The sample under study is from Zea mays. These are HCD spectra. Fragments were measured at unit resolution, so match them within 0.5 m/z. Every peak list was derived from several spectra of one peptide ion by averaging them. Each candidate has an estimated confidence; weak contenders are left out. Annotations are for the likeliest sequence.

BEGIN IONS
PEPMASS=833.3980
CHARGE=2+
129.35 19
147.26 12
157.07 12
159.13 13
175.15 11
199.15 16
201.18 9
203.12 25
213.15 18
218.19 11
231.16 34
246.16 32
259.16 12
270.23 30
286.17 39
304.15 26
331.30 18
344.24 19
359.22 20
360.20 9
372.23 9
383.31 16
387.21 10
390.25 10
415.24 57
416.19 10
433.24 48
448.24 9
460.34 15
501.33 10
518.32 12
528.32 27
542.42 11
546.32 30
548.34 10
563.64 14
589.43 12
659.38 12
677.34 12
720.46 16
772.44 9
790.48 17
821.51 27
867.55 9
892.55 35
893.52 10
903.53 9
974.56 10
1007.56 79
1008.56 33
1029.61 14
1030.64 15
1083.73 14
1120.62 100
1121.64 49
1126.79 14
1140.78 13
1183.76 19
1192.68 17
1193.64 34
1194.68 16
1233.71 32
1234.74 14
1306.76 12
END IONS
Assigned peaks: 147.26: y1, 218.19: y2, 331.30: y3, 460.34: y4, 589.43: y5, 720.46: y6, 821.51: y7, 892.55: y8, 1007.56: y9, 1120.62: y10, 1233.71: y11, 203.12: b2, 304.15: b3, 433.24: b4, 546.32: b5, 659.38: b6, 201.18: y2-NH3, 286.17: b3-H2O, 415.24: b4-H2O, 528.32: b5-H2O, 175.15: a2, 518.32: a5, 416.19: b4-H2O 13C, 893.52: y8 13C, 1008.56: y9 13C, 1121.64: y10 13C, 1234.74: y11 13C
Best hit: SDTEIIDATMEELAK 99%
PTMs: none
Molecular formula: C69H116N16O29S
Monoisotopic mass: 1664.7815 Da
Cleavages seen: 13 of 14
Protein match: 15-cis-phytoene desaturase, chloroplastic/chromoplastic (PDS1, P49086)
Location: 456-470
Residues the ladder does not order: S1-D2